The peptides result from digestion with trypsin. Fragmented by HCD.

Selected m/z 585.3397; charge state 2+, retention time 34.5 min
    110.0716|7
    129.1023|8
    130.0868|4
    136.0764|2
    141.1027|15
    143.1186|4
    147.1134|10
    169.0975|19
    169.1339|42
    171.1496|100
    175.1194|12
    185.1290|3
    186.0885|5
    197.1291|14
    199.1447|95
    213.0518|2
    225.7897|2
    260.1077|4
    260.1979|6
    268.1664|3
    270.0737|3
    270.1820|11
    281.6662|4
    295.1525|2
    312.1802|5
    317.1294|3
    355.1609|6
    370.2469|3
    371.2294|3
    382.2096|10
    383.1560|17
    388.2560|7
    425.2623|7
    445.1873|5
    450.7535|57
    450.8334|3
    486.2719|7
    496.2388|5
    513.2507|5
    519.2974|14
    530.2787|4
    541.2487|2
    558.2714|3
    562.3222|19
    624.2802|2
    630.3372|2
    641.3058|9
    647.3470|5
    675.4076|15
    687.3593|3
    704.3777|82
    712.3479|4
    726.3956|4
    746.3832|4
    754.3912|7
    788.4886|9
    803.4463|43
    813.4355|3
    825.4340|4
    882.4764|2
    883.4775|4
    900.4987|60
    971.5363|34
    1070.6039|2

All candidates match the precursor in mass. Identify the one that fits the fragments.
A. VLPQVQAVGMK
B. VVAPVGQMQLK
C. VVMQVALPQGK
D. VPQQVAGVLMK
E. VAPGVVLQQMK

Best fit: B
Series b and y, matched ions: 2 for A, 13 for B, 5 for C, 3 for D and 4 for E.

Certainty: 0.99
Peaks accounted for: 147.11 (y1); 260.20 (y2); 388.26 (y3); 519.30 (y4); 704.38 (y6); 803.45 (y7); 900.50 (y8); 450.75 (y8 2+); 971.54 (y9); 486.27 (y9 2+); 1070.60 (y10); 199.14 (b2); 270.18 (b3); 129.10 (y1-H2O); 130.09 (y1-NH3); 370.25 (y3-H2O); 371.23 (y3-NH3); 883.48 (y8-NH3); 171.15 (a2); 141.10 (AP-CO internal); 169.10 (AP internal); 169.13 (PV-CO internal); 186.09 (GQ internal); 197.13 (PV internal); 260.11 (QM internal); 268.17 (VAP internal); 317.13 (GQM internal); 382.21 (PVGQ internal); 445.19 (GQMQ internal); 513.25 (PVGQM internal); 641.31 (PVGQMQ internal)